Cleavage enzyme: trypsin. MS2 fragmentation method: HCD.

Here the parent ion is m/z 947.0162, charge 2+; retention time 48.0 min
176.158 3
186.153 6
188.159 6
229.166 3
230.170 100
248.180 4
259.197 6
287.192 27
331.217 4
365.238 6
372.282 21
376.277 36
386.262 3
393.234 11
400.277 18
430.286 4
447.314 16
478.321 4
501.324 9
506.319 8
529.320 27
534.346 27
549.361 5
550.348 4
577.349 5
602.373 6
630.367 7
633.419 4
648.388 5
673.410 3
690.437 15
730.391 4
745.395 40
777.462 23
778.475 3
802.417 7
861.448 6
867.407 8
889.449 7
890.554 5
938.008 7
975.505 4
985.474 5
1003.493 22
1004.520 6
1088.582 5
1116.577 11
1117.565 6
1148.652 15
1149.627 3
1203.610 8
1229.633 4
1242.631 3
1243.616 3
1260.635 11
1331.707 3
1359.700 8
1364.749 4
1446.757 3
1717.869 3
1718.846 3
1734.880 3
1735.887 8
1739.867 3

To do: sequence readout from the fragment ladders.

The neutral mass is 1892.018 Da for the 2+ precursor at m/z 947.0162.

y ladder, starting at 19.018 for water plus a proton, read from the C-terminus:
y1 376.277: +357.259 = K(+229.16)
y2 447.314: +71.037 = A
y3 534.346: +87.032 = S
y4 633.419: +99.073 = V
y5 690.437: +57.018 = G
y6 777.462: +87.025 = S
y7 890.554: +113.092 = L/I
y? 1148.652: +258.098 = a mass that would fit E + E
What is left from the last y ion to MH+: 744.37 = unidentified residues

b ions: N-terminus first, starting mass one proton (1.007):
b1 287.192: +286.185 = G with the terminal +229.16
b2 400.277: +113.085 = L/I
b3 529.320: +129.043 = E
b4 630.367: +101.047 = T
b5 745.395: +115.028 = D
b6 802.417: +57.022 = G
b7 889.449: +87.032 = S
b8 1003.493: +114.044 = N
b9 1116.577: +113.084 = L/I
b10 1203.610: +87.033 = S
b11 1260.635: +57.025 = G
b12 1359.700: +99.065 = V
Last b ion to whole peptide (MH+, less water): 515.31 = unidentified residues

The matched sequence, (tmt)-GIETDGSNLSGVSAK(tmt), has a theoretical mass of 1892.026 Da. The steps do not tell L from I, so the letters chosen there are not shown by the ladders.

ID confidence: 0.99
Ions assigned: 230.170 [cleaved tag]; 259.197 [a1]; 287.192 [b1]; 372.282 [a2]; 376.277 [y1]; 400.277 [b2]; 430.286 [y2-NH3]; 447.314 [y2]; 501.324 [a3]; 529.320 [b3]; 534.346 [y3]; 602.373 [a4]; 630.367 [b4]; 633.419 [y4]; 673.410 [y5-NH3]; 690.437 [y5]; 745.395 [b5]; 777.462 [y6]; 802.417 [b6]; 889.449 [b7]; 890.554 [y7]; 985.474 [b8-H2O]; 1003.493 [b8]; 1088.582 [a9]; 1116.577 [b9]; 1148.652 [y10]; 1203.610 [b10]; 1242.631 [b11-H2O]; 1260.635 [b11]; 1331.707 [a12]; 1359.700 [b12]